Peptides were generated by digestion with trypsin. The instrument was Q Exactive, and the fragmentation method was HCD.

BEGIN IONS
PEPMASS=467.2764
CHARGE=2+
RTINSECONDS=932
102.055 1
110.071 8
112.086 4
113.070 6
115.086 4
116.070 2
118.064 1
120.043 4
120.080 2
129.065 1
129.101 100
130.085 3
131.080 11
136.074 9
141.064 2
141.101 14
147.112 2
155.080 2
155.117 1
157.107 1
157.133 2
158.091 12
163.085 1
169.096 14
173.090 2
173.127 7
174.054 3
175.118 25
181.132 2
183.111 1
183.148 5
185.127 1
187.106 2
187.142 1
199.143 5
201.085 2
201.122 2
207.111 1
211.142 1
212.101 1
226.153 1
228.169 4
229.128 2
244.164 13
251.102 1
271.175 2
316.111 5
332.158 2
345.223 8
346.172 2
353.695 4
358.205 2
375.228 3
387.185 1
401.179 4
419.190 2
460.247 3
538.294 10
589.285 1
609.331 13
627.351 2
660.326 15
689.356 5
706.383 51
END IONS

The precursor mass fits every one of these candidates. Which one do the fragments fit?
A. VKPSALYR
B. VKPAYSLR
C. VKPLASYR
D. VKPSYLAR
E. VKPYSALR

B (VKPAYSLR). Matches among the b and y ions: 5 for A, 7 for B, 5 for C, 5 for D and 5 for E.

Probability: 99%
Ion assignments: 112.086 [imm(R-NH3)], 136.074 [imm(Y)], 157.107 [y1-H2O], 158.091 [y1-NH3], 175.118 [y1], 211.142 [b2-NH3], 228.169 [b2], 271.175 [y2-NH3], 332.158 [int PAY], 353.695 [y6^2], 358.205 [y3-NH3], 375.228 [y3], 419.190 [int PAYS], 538.294 [y4], 609.331 [y5], 689.356 [y6-NH3], 706.383 [y6]